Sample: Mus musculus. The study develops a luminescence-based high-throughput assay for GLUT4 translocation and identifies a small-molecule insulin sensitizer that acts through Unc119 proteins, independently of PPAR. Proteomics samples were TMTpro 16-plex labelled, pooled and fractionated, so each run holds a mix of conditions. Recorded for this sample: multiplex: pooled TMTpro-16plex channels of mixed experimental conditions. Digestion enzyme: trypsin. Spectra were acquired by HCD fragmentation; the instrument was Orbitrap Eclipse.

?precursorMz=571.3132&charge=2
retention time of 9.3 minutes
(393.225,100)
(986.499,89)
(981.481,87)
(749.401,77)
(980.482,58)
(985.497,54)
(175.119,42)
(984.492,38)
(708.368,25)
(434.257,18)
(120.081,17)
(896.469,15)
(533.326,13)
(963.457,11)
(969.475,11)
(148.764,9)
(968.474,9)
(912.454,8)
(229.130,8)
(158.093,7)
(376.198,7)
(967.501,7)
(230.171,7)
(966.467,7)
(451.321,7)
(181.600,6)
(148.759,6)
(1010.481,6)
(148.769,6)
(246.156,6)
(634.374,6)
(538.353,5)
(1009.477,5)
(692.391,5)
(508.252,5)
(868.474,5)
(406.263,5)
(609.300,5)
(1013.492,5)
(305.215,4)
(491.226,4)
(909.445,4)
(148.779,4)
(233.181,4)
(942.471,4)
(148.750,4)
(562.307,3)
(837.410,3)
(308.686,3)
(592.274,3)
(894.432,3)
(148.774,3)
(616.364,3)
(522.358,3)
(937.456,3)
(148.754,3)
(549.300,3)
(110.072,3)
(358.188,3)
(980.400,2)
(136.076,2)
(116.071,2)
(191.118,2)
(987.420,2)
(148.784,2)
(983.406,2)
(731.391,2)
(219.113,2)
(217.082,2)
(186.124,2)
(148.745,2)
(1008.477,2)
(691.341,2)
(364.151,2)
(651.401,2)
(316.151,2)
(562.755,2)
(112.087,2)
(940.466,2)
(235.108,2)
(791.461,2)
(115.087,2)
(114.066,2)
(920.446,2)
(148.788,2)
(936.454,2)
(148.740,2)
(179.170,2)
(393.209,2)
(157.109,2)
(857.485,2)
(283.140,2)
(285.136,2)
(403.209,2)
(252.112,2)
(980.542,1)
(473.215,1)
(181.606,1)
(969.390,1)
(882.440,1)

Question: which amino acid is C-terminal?
It is arginine (R).

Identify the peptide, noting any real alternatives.
(+304.21)-EVTDFAR (confidence 0.99)

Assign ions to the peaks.
112.087: immonium R-NH3
120.081: immonium F
157.109: y1-H2O
158.093: y1-NH3
175.119: y1
191.118: internal FA-CO
217.082: internal TD
219.113: internal FA
229.130: y2-NH3
246.156: y2
305.215: cleaved tag
316.151: internal VTD
364.151: internal TDF
376.198: y3-NH3
393.225: y3
406.263: a1
434.257: b1
491.226: y4-NH3
508.252: y4
533.326: b2
562.307: parent-H2O++
592.274: y5-NH3
609.300: y5
616.364: b3-H2O
634.374: b3
691.341: y6-NH3
708.368: y6
731.391: b4-H2O
749.401: b4
868.474: a5
896.469: b5
967.501: b6

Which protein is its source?
Large ribosomal subunit protein mL43 (Mrpl43, Q99N89), residues 50 to 56.

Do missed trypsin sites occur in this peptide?
None.

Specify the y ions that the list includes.
y1, y2, y3, y4, y5 and y6.

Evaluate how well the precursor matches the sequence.
Theory gives m/z 571.3123; the error is then +1.6 ppm.